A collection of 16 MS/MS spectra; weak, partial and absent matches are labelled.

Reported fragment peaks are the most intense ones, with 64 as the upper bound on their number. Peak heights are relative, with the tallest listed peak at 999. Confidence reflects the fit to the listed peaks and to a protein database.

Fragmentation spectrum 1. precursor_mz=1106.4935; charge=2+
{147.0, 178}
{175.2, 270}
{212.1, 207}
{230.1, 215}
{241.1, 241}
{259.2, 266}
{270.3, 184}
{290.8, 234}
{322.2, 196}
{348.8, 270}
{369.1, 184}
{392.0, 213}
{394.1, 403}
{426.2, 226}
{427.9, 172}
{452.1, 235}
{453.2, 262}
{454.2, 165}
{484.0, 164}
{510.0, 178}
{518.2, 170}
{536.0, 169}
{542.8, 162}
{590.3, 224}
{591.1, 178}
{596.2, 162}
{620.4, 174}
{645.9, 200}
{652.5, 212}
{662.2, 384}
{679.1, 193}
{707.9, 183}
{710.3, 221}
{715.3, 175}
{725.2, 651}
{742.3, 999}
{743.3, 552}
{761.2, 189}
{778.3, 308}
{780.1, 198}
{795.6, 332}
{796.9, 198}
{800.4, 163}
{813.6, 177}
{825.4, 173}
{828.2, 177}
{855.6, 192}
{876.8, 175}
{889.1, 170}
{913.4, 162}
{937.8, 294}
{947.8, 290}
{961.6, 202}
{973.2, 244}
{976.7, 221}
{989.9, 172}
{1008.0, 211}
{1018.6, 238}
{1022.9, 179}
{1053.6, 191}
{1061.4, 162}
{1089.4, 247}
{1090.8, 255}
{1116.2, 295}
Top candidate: unassigned

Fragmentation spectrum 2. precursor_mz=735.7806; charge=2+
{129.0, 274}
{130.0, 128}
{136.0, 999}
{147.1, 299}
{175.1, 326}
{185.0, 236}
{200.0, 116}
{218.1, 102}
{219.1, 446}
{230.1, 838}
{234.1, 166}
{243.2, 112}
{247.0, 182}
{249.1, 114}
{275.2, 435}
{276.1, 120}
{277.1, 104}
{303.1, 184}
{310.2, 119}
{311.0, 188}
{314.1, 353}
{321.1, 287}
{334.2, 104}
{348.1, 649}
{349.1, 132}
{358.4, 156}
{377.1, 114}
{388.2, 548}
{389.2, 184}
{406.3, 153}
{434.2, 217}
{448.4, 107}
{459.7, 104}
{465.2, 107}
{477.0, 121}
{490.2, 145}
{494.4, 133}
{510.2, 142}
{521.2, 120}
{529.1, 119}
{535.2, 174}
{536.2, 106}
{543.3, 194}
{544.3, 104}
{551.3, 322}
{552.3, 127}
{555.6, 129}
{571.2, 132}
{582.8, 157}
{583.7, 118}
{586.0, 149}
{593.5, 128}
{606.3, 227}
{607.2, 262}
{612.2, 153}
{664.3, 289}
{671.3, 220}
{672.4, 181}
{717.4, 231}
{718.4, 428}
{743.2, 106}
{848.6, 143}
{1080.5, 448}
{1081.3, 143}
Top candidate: Y(+79.97)M(+15.99)CENQATISSK
Estimated confidence: 99%
Also possible: none close
Theoretical neutral mass: 1469.5568 Da
Intensity explained: 17%
Stretches of unproven order: Y1-M2, C3-Q6
Marked peaks: 147.1 y1+ +K, 234.1 y2+ +S, 321.1 y3+ +S, 434.2 y4+ +I, 535.2 y5+ +T, 606.3 y6+ +A, 1080.5 y10+, 129.0 y1-H2O+, 303.1 y3-H2O+, 1081.3 y10+ isotope

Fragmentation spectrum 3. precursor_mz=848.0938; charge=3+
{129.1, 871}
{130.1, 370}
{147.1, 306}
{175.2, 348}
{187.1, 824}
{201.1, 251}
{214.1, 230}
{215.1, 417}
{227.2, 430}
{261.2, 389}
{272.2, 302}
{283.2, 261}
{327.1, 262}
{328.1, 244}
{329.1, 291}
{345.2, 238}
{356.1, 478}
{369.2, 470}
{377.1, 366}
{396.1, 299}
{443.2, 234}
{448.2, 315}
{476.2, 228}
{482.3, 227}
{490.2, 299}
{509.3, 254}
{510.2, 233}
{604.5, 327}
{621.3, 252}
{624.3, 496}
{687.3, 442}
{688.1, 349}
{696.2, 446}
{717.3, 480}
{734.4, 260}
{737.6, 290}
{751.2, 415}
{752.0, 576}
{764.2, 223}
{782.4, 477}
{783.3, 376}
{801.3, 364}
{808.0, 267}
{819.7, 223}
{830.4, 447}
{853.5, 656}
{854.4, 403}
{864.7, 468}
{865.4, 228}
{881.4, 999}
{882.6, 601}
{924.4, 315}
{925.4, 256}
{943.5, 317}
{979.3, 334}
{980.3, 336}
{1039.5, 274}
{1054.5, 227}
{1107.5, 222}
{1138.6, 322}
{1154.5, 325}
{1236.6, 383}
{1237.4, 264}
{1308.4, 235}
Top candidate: RGLS(+79.97)LDSAVPEEHQILGGLTQNK
Estimated confidence: 70%
Also possible: RGLSLDS(+79.97)AVPEEHQILGGLTQNK (prob. 25%)
Too few site-determining ions to place the modification firmly.
Marked peaks for the first candidate: 147.1 y1+ +K, 261.2 y2+ +N, 490.2 y4+ +TQ, 717.3 y7+ +GGL, 830.4 y8+ +L, 943.5 y9+ +I, 214.1 b2+ +RG, 327.1 b3+ +L, 979.3 b9+, 1054.5 y10-NH3+, 396.1 b4-H3PO4+, 476.2 b4-H2O+, 509.3 b5-H3PO4+, 624.3 b6-H3PO4+, 881.4 b9-H3PO4+, 1107.5 b11-H3PO4+, 1236.6 b12-H3PO4+, 687.3 b13-H3PO4++, 808.0 b15-H3PO4++, 864.7 b16-H3PO4++, 129.1 a1+ or y1-H2O+, 782.4 y14++ or b8-H3PO4+, 882.6 b9-H3PO4+ isotope, 1237.4 b12-H3PO4+ isotope

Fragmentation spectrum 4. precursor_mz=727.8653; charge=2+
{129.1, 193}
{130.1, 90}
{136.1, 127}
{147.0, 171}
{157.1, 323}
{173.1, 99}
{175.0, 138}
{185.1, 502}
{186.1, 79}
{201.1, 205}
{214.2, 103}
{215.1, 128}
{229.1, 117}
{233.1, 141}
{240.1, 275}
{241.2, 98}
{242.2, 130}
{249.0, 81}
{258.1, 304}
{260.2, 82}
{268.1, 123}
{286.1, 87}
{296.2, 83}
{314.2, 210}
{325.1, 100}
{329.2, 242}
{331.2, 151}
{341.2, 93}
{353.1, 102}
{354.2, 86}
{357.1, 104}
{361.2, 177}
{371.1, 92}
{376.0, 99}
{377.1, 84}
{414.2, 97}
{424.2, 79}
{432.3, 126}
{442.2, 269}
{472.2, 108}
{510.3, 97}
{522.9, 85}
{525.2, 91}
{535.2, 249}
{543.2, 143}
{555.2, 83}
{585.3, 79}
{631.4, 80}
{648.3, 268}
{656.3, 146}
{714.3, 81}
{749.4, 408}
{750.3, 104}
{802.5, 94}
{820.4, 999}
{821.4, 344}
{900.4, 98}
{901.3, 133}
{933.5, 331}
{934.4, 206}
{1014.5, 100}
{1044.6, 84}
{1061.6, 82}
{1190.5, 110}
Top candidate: LAEQIAT(+79.97)LCATLK
Estimated confidence: 99%
Also possible: none close
Theoretical neutral mass: 1453.7252 Da
Intensity explained: 33%
Stretches of unproven order: L1-A2, A6-T7
Marked peaks: 147.0 y1+ +K, 260.2 y2+ +L, 361.2 y3+ +T, 432.3 y4+ +A, 535.2 y5+ +C, 648.3 y6+ +L, 900.4 y8+ +AT(+79.97), 185.1 b2+ +LA, 314.2 b3+ +E, 442.2 b4+ +Q, 555.2 b5+ +I, 129.1 y1-H2O+, 242.2 y2-H2O+, 631.4 y6-NH3+, 802.5 y8-H3PO4+, 296.2 b3-H2O+, 424.2 b4-H2O+, 157.1 a2+, 286.1 a3+, 414.2 a4+

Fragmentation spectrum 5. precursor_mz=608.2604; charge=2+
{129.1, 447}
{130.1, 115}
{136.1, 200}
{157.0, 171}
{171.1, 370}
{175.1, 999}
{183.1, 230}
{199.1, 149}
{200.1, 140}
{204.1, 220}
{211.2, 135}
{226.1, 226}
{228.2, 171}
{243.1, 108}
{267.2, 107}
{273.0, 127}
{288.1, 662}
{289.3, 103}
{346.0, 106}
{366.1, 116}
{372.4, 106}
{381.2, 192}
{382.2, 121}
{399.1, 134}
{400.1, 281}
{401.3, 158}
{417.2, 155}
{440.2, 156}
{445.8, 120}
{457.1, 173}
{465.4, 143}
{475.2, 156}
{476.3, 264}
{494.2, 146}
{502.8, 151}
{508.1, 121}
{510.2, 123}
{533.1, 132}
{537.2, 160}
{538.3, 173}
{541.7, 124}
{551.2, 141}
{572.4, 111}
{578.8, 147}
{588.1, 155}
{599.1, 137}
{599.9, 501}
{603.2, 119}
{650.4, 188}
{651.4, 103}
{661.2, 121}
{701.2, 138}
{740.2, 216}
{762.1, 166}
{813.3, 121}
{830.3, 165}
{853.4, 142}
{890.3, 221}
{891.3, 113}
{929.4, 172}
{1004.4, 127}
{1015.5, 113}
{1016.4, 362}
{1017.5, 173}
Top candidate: LNKTDEEIS(+79.97)S
Estimated confidence: 75%
Also possible: LNKTDEEISS(+79.97) (prob. 25%)
Too few site-determining ions to place the modification firmly.
Marked peaks for the first candidate: 273.0 y2+ +S(+79.97)S, 228.2 b2+ +LN, 457.1 b4+ +KT, 572.4 b5+ +D, 701.2 b6+ +E, 830.3 b7+ +E, 175.1 y2-H3PO4+, 288.1 y3-H3PO4+, 417.2 y4-H3PO4+, 661.2 y6-H3PO4+, 762.1 y7-H3PO4+, 890.3 y8-H3PO4+, 1004.4 y9-H3PO4+, 211.2 b2-NH3+, 440.2 b4-NH3+, 813.3 b7-NH3+, 599.1 p-H2O++, 891.3 y8-H3PO4+ isotope

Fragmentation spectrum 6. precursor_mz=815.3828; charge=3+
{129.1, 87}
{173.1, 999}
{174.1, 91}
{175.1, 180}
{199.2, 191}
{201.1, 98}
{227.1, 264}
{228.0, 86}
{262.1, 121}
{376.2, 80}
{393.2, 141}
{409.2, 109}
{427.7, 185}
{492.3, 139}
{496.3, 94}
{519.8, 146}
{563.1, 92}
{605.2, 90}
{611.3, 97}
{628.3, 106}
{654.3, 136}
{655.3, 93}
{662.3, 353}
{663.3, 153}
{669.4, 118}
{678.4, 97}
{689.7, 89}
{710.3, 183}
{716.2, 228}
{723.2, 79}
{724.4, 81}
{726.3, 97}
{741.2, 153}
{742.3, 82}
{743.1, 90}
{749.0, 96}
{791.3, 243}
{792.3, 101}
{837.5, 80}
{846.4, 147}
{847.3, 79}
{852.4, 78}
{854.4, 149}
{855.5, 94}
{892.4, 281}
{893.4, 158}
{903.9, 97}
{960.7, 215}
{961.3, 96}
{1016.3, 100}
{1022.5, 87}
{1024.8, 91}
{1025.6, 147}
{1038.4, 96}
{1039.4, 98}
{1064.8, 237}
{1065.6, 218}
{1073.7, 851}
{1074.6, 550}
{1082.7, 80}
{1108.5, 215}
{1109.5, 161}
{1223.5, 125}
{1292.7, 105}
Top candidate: SLPELDRDKS(+79.97)DSETEGLVFAR
Estimated confidence: 95%
Also possible: none close
Theoretical neutral mass: 2443.1268 Da
Intensity explained: 46%
Stretches of unproven order: S1-L2, P3-S10, S12-E13, F19-A20
Marked peaks: 175.1 y1+ +R, 393.2 y3+ +FA, 492.3 y4+ +V, 605.2 y5+ +L, 662.3 y6+ +G, 791.3 y7+ +E, 892.4 y8+ +T, 1108.5 y10+ +SE, 1223.5 y11+ +D, 201.1 b2+ +SL, 611.3 b10++, 376.2 y3-NH3+, 846.4 y15-H3PO4++, 903.9 y16-H3PO4++, 960.7 y17-H3PO4++, 409.2 b4-H2O+, 173.1 a2+, 1073.7 y19-H3PO4++ or y18++, 792.3 y7+ isotope, 893.4 y8+ isotope, 1109.5 y10+ isotope

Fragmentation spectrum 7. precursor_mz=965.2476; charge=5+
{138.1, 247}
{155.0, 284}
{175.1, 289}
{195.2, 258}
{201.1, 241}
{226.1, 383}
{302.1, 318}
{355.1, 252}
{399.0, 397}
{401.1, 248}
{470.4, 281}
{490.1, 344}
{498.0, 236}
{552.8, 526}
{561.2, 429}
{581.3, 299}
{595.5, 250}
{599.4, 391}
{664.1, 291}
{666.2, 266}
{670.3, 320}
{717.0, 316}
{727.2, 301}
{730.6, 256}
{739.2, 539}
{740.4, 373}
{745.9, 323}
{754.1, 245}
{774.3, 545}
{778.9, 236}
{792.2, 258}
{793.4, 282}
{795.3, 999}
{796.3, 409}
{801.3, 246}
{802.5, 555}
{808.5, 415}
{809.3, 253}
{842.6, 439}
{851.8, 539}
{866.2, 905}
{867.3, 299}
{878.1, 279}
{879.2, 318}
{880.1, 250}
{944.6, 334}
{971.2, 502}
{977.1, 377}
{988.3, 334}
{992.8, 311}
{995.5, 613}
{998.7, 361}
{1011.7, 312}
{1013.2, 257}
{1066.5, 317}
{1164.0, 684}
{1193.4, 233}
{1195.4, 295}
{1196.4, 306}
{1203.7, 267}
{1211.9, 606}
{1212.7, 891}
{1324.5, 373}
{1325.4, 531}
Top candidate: KPSPFLS(+79.97)PSGDHEANGPGETSLNPPGFVTATAEKEEAEAPHAWER
Estimated confidence: 55%
Also possible: KPS(+79.97)PFLSPSGDHEANGPGETSLNPPGFVTATAEKEEAEAPHAWER (prob. 25%); KPSPFLSPS(+79.97)GDHEANGPGETSLNPPGFVTATAEKEEAEAPHAWER (prob. 15%)
Too few site-determining ions to place the modification firmly.
Marked peaks for the first candidate: 175.1 y1+ +R, 490.1 y3+ +WE, 561.2 y4+ +A, 795.3 y6+ +PH, 866.2 y7+ +A, 995.5 y8+ +E, 1066.5 y9+ +A, 1195.4 y10+ +E, 1324.5 y11+ +E, 1013.2 y18++, 1211.9 y22++, 808.5 y22+++, 1325.4 y24++ +LN, 226.1 b2+ +KP, 670.3 b6+, 1193.4 b11+, 666.2 b12++ +H, 992.8 b19++, 739.2 b7-H3PO4+, 717.0 b14-H3PO4++, 802.5 b16-H3PO4++, 796.3 y6+ isotope, 867.3 y7+ isotope

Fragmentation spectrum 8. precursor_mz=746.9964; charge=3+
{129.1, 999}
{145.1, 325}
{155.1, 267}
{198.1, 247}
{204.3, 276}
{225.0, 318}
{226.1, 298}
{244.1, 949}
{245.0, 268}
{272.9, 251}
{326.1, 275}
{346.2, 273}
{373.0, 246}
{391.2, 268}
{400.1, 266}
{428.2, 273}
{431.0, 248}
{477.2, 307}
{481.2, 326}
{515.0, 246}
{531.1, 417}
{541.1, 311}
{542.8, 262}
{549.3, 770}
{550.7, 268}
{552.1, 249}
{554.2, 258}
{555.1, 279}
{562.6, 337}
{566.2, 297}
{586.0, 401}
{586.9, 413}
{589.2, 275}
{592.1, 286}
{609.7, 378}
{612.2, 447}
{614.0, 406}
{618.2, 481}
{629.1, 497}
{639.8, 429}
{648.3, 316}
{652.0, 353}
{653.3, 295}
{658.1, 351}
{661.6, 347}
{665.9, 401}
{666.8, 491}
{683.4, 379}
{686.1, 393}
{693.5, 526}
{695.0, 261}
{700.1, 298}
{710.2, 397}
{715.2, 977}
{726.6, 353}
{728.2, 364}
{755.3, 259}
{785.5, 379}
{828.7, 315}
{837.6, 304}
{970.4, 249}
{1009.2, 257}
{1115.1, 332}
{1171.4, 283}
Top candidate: AT(+79.97)TDNSPSSKAEDGPAKEEPK
Estimated confidence: 70%
Also possible: ATT(+79.97)DNSPSSKAEDGPAKEEPK (prob. 15%); ATTDNS(+79.97)PSSKAEDGPAKEEPK (prob. 10%)
Too few site-determining ions to place the modification firmly.
Marked peaks for the first candidate: 244.1 y2+ +PK, 373.0 y3+ +E, 970.4 y9+, 550.7 y10++ +E, 586.0 y11++ +A, 693.5 y13++ +SK, 785.5 y15++ +PS, 828.7 y16++ +S, 129.1 y1-H2O+, 155.1 b2-H3PO4+, 566.2 b5-NH3+, 653.3 b6-NH3+, 1171.4 b12-H3PO4+, 225.0 a2+, 326.1 a3+, 555.1 a5+

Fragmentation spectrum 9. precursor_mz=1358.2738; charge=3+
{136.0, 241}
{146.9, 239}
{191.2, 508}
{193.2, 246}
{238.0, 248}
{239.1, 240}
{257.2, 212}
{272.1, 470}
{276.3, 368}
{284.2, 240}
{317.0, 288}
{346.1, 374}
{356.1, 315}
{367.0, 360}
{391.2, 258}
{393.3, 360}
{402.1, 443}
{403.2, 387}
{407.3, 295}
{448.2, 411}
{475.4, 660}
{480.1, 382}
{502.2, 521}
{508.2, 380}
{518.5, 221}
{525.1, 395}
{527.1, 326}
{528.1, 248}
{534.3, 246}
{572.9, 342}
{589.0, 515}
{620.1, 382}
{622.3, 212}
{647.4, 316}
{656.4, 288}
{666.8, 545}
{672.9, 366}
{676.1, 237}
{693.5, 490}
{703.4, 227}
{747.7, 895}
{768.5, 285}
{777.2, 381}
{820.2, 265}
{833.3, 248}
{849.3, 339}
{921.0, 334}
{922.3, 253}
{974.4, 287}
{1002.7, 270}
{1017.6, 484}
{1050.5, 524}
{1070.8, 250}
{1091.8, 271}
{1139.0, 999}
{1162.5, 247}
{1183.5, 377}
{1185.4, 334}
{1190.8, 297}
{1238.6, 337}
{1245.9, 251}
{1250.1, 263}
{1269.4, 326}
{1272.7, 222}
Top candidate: unidentified

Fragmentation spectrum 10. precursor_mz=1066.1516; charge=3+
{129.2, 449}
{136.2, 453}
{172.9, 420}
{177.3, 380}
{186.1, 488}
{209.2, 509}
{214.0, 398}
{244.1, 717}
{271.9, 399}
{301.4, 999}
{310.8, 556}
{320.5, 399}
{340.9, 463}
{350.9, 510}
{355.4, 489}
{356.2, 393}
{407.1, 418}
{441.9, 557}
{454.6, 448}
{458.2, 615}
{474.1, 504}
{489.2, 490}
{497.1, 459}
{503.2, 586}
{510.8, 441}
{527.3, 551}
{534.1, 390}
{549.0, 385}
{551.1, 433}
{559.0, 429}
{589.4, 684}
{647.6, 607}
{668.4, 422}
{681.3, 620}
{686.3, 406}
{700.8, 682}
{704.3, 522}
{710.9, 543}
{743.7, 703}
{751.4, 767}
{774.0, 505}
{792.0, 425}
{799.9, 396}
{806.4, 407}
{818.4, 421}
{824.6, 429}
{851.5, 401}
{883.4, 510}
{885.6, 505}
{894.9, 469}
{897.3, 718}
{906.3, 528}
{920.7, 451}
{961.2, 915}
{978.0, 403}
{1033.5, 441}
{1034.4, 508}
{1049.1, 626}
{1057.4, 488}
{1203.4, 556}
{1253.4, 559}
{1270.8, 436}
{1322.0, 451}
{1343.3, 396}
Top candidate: unidentified

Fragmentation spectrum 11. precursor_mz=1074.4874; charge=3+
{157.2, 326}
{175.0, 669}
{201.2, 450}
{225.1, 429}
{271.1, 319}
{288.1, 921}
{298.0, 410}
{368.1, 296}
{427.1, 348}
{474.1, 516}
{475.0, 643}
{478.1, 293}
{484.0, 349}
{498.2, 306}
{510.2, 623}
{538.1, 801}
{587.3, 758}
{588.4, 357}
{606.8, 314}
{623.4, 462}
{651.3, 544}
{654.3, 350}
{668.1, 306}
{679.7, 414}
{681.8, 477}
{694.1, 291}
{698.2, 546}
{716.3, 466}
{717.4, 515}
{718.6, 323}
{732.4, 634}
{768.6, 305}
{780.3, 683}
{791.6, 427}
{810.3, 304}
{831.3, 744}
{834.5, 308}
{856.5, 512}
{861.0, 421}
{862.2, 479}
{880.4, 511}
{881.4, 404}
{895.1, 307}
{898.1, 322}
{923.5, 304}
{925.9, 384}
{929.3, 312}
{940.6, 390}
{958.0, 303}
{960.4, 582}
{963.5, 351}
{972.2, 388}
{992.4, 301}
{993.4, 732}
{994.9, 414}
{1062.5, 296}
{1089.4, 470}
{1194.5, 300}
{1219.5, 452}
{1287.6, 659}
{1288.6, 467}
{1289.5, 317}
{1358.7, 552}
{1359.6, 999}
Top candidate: IAESHLQTISNLSENQAS(+79.97)EEEDELGELR
Estimated confidence: 65%
Also possible: IAESHLQTISNLS(+79.97)ENQASEEEDELGELR (prob. 30%)
Too few site-determining ions to place the modification firmly.
Marked peaks for the first candidate: 175.0 y1+ +R, 288.1 y2+ +L, 474.1 y4+ +GE, 587.3 y5+ +L, 716.3 y6+ +E, 831.3 y7+ +D, 960.4 y8+ +E, 1089.4 y9+ +E, 958.0 y16++, 538.1 b5+, 651.3 b6+ +L, 880.4 b8+ +QT, 993.4 b9+ +I, 1194.5 b11+ +SN, 654.3 b12++ +L, 1062.5 b10-H2O+ or y18-H2O++, 588.4 y5+ isotope

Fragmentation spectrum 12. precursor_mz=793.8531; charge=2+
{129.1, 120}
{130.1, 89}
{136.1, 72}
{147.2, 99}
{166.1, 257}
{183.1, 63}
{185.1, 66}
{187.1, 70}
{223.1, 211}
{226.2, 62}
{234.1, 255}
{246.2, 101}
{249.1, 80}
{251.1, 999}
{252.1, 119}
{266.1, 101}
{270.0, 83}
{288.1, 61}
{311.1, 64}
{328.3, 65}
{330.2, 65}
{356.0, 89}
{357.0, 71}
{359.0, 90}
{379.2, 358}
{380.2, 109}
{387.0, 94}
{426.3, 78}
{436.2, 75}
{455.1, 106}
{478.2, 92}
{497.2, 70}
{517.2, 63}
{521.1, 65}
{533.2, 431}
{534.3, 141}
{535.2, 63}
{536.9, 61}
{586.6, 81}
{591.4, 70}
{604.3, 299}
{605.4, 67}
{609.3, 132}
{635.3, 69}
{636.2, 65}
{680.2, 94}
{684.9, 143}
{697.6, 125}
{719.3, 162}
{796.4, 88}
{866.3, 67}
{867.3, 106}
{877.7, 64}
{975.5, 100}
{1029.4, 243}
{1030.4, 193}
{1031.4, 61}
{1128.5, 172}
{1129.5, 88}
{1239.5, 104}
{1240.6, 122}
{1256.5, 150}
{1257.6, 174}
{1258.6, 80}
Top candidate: LHQVY(+79.97)FDAPSCVK
Estimated confidence: 99%
Also possible: none close
Theoretical neutral mass: 1585.7000 Da
Intensity explained: 43%
Stretches of unproven order: L1-H2, S10-C11
Marked peaks: 147.2 y1+ +K, 246.2 y2+ +V, 436.2 y4+ +SC, 533.2 y5+ +P, 604.3 y6+ +A, 719.3 y7+ +D, 866.3 y8+ +F, 251.1 b2+ +LH, 379.2 b3+ +Q, 478.2 b4+ +V, 129.1 y1-H2O+, 234.1 b2-NH3+, 223.1 a2+, 380.2 b3+ isotope, 534.3 y5+ isotope, 605.4 y6+ isotope

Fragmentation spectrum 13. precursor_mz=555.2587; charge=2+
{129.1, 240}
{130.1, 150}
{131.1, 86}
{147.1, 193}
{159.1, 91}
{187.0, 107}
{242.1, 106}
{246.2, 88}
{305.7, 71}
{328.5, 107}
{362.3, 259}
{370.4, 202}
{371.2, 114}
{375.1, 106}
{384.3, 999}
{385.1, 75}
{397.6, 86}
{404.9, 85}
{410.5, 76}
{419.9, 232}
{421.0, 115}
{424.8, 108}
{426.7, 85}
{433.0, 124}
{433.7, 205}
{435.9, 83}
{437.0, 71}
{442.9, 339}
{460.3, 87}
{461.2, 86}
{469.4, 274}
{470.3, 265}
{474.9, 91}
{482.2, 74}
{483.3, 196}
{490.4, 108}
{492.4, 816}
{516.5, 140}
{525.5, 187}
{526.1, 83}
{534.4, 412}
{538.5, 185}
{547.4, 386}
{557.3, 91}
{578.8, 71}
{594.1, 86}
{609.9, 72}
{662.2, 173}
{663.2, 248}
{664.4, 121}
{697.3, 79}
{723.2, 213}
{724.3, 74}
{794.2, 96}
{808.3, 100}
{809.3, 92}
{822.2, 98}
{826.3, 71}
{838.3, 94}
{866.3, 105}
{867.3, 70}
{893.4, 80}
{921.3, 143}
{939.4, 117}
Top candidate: ELGAQQGPT(+79.97)K selected as M+1
Estimated confidence: 95%
Also possible: none close
Theoretical neutral mass: 1107.4962 Da
Intensity explained: 20%
Stretches of unproven order: G3-Q5, Q6-T9
Marked peaks: 147.1 y1+ +K, 305.7 y5++, 866.3 y8+ +GAQ, 433.7 y8++, 490.4 y9++ +L, 129.1 y1-H2O+, 384.3 y4-H3PO4+, 385.1 y4-H3PO4+ isotope, 867.3 y8+ isotope

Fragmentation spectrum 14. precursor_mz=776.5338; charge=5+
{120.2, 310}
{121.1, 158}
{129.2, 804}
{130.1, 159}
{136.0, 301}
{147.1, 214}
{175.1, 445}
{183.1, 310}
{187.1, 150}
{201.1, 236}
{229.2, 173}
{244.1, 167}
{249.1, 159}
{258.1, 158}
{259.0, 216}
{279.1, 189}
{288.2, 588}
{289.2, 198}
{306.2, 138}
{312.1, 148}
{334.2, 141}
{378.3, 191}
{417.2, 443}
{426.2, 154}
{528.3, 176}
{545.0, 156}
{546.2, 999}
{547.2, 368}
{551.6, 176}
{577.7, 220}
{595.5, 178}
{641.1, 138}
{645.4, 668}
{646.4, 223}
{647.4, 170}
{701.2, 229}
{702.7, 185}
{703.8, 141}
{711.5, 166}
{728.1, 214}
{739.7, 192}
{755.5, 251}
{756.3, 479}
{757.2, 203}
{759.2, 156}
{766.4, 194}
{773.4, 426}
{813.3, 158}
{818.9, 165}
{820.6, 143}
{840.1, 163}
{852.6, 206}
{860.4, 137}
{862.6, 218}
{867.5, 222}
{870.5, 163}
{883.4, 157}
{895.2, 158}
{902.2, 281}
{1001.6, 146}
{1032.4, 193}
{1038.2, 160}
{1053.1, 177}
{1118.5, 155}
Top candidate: no peptide assigned

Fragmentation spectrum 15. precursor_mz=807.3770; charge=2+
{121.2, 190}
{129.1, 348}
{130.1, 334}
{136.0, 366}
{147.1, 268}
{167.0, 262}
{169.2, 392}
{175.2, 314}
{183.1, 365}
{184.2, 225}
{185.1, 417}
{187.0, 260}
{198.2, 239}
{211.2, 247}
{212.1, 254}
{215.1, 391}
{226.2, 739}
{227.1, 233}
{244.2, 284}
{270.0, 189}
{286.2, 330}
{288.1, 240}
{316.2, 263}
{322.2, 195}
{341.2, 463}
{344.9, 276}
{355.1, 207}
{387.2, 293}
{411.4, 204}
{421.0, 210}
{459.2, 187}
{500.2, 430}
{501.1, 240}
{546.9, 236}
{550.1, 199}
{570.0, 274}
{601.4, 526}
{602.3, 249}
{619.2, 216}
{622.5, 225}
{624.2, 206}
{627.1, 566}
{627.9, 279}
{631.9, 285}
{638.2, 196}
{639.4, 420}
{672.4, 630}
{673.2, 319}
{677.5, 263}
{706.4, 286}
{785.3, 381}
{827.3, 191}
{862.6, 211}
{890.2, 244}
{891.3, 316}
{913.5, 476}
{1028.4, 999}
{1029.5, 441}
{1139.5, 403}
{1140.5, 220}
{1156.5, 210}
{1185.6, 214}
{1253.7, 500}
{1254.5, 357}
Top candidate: TFQLIKLAY(+79.97)NS(+79.97)R
Estimated confidence: 95%
Also possible: none close
Theoretical neutral mass: 1612.7416 Da
Intensity explained: 15%
Stretches of unproven order: T1-S11
Marked peaks: 175.2 y1+ +R, 244.2 y2-H3PO4+, 672.4 y5-H3PO4+, 785.3 y6-H3PO4+, 913.5 y7-H3PO4+, 1139.5 y9-H3PO4+, 673.2 y5-H3PO4+ isotope, 1140.5 y9-H3PO4+ isotope

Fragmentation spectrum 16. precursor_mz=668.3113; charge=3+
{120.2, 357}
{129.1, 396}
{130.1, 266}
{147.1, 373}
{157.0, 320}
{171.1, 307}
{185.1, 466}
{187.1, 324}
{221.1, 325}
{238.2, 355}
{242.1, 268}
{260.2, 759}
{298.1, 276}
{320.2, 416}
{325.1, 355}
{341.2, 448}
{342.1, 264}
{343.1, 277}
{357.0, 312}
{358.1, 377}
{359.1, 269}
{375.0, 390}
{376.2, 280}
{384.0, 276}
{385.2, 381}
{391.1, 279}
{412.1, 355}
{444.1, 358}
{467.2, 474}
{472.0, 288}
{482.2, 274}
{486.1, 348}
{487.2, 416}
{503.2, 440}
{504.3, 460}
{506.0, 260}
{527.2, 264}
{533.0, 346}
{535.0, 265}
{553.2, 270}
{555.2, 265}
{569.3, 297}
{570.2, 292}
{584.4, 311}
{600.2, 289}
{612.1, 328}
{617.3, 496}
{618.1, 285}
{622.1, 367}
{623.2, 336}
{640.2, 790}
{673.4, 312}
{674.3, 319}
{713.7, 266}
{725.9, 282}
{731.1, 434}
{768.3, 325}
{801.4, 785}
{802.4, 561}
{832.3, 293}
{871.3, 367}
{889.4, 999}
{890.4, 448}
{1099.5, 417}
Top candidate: SPASPFAQT(+79.97)FGTNLEDIK
Estimated confidence: 60%
Also possible: SPAS(+79.97)PFAQTFGTNLEDIK (prob. 35%)
Too few site-determining ions to place the modification firmly.
Marked peaks for the first candidate: 147.1 y1+ +K, 260.2 y2+ +I, 504.3 y4+ +ED, 617.3 y5+ +L, 832.3 y7+ +TN, 889.4 y8+ +G, 673.4 y11++ +QT(+79.97)F, 185.1 b2+ +SP, 343.1 b4+ +AS, 242.1 y2-H2O+, 325.1 b4-H2O+, 569.3 b6-H2O+, 768.3 b8-H2O+, 157.0 a2+, 120.2 imm. F, 890.4 y8+ isotope

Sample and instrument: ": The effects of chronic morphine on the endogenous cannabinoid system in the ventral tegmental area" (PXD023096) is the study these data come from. The sample under study is from Rattus norvegicus. The mass spectrometer was Orbitrap Fusion Lumos. Fragment tolerance: 0.5 m/z.